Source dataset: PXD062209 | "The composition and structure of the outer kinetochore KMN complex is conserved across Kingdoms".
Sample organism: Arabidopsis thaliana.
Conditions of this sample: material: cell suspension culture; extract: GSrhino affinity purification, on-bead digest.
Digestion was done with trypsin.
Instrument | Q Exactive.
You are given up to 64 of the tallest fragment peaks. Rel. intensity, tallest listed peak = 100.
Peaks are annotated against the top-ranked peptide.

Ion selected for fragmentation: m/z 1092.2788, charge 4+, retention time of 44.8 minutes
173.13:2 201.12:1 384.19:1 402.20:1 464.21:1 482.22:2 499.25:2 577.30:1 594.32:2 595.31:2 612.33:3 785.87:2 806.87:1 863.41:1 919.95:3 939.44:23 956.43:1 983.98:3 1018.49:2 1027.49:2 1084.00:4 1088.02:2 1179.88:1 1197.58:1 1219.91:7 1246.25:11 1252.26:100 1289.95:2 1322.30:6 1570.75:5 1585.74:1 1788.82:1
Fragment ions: 173.13 [a2]; 201.12 [b2]; 384.19 [b4-18]; 402.20 [b4]; 482.22 [b5-17]; 499.25 [b5]; 594.32 [b6-18]; 595.31 [b6-17]; 612.33 [b6]; 785.87 [y13^2]; 1088.02 [prec-17^4]; 1197.58 [y10]; 1219.91 [y31^3]; 1252.26 [y32^3]; 1289.95 [y33^3]; 1322.30 [y34^3]; 1570.75 [y13]; 1788.82 [y15]
Proposed peptides:
* SLSNPLPPSYQSEDLQQTHTLLQSMPFEIQSEHQEQAK [60%]
* something unlisted [40%]